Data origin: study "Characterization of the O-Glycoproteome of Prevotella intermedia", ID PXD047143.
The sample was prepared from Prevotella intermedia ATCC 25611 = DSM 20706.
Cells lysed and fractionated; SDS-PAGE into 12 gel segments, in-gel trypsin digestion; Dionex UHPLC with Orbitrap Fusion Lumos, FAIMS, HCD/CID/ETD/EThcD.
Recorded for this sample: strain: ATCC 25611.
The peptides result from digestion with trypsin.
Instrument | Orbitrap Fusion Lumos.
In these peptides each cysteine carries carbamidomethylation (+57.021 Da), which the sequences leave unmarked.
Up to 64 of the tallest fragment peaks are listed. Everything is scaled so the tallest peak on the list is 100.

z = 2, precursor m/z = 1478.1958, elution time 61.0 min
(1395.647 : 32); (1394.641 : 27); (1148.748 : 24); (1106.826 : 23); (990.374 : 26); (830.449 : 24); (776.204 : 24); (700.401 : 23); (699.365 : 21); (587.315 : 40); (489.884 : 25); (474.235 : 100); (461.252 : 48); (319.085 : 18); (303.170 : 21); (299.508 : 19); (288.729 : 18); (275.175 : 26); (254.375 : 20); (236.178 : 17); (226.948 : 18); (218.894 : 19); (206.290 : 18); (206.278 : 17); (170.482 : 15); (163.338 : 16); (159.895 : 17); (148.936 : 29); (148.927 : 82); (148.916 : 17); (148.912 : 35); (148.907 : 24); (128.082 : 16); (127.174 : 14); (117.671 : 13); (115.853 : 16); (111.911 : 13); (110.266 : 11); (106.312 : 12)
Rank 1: (+26.02)-IYNGLIELSCEKDPDSGDYLWGWAK
ID confidence: 0.40
Peak assignments: {"461.252": "y4", "1394.641": "y12", "303.170": "b2", "474.235": "b4", "587.315": "b5", "700.401": "b6", "275.175": "a2", "1395.647": "y12 13C"}